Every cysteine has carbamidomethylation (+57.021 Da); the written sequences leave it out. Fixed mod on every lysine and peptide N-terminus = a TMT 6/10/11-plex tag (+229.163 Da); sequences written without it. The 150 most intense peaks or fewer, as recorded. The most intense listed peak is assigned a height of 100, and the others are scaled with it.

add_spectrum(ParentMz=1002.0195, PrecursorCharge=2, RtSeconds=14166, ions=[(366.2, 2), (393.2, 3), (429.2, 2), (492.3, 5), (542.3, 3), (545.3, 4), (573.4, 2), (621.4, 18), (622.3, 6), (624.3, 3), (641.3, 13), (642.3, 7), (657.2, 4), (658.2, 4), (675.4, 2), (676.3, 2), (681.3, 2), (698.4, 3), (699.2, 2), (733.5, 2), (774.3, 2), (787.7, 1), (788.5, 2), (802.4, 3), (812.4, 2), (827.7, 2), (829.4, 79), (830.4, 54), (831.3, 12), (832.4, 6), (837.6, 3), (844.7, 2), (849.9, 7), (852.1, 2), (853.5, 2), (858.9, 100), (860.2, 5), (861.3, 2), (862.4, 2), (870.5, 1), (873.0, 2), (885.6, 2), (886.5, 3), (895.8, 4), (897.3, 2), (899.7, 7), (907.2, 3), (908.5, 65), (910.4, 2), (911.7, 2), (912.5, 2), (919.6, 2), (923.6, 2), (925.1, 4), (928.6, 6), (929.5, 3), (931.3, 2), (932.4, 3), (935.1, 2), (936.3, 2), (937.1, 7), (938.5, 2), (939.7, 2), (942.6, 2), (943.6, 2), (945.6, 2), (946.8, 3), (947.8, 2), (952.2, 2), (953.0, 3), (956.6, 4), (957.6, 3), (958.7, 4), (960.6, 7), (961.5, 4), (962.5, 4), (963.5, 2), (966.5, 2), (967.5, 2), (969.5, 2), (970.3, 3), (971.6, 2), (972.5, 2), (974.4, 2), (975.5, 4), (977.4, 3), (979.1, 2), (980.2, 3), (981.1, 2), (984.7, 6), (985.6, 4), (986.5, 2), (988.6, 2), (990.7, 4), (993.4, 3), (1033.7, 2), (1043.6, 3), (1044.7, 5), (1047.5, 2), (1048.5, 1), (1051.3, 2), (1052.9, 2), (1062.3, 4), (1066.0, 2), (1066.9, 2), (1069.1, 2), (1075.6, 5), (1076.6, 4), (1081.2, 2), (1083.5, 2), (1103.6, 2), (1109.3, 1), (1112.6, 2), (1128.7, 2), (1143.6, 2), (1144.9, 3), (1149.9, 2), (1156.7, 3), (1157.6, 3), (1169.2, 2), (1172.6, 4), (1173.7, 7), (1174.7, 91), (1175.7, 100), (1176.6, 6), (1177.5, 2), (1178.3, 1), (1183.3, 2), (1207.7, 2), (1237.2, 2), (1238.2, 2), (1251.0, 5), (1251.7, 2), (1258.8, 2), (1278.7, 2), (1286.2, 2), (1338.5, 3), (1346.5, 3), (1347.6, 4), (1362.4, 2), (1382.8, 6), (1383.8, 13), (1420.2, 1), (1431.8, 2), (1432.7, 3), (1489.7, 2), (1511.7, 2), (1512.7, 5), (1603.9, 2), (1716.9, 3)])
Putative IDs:
1. YVEPIEDVPCGNIVGL, probability 0.90
Theoretical neutral mass: 2002.0284 Da
Share of listed intensity explained: 32%
Protein: Elongation factor 2 (Eef2, P05197)
Protein's organism: Rattus norvegicus
Cleavage: one end was not made by the enzyme
Order taken from the database: P4-I5, P9-L16
What each peak is:
m/z 1174.7: b8+
m/z 829.4: y8+
m/z 830.4: y8+ isotope
m/z 621.4: b3+
m/z 960.6: b6+
m/z 1382.8: y13+
m/z 622.3: b3+ isotope
m/z 928.6: y9+
m/z 492.3: b2+
m/z 1075.6: b7+
m/z 961.5: b6+ isotope
m/z 1172.6: y11+
m/z 1076.6: b7+ isotope
m/z 1043.6: y10+
m/z 929.5: y9+ isotope
m/z 393.2: b1+
m/z 1156.7: b8-H2O+

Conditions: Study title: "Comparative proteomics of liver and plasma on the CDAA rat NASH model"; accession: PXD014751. Sampled organism(s): Rattus norvegicus. The sample: strain: Han Wistar (RjHan:WI); time: 12 weeks on diet; diet: CDAA and CSAA animals mixed in one TMT plex. The protein sample was treated with trypsin for digestion. Mass spectrometer Orbitrap Fusion Lumos, fragmentation CID. Fragment masses are of low resolution, good to about 0.5 m/z.